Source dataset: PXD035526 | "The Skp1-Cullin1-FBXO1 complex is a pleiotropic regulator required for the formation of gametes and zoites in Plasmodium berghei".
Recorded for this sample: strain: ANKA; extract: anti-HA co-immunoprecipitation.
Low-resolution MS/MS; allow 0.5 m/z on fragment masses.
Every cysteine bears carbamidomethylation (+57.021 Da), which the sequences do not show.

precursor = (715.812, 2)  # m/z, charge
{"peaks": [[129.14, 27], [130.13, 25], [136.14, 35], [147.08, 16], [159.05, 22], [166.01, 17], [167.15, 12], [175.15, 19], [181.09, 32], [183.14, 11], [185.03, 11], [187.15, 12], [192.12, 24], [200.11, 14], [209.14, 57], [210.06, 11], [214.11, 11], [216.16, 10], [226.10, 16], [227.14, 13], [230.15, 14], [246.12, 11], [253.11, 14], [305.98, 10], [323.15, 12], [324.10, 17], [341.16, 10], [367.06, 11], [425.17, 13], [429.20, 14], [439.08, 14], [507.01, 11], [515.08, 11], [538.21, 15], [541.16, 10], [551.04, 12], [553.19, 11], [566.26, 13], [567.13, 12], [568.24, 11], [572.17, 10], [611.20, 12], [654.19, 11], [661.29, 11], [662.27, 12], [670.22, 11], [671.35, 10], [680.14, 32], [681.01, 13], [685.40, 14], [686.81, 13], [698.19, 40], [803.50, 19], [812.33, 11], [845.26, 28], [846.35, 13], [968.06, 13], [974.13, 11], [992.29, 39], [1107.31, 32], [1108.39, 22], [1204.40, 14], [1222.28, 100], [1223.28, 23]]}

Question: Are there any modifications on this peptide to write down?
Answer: Modifications to report: none.

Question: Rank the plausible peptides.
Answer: AHDDFFCLSYR (99%)

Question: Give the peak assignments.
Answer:
- 136.14: immonium Y
- 175.15: y(1)
- 181.09: a(2)
- 209.14: b(2)
- 305.98: b(3)-H2O
- 324.10: b(3)
- 425.17: y(3)
- 439.08: b(4)
- 538.21: y(4)
- 680.14: y(10)²⁺
- 698.19: y(5)
- 845.26: y(6)
- 846.35: y(6) 13C
- 992.29: y(7)
- 1107.31: y(8)
- 1108.39: y(8) 13C
- 1204.40: y(9)-H2O
- 1222.28: y(9)
- 1223.28: y(9) 13C

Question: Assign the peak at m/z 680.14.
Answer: For m/z 680.14, the assignment is y(10)²⁺: the last 10 residues (HDDFFCLSYR), charge 2+.

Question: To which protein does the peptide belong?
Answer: Berghepain-1 (BP1, A0A509APV9), residues 367 to 377.

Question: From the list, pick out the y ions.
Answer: y1, y3, y4, y5, y6, y7, y8, y9 and y10.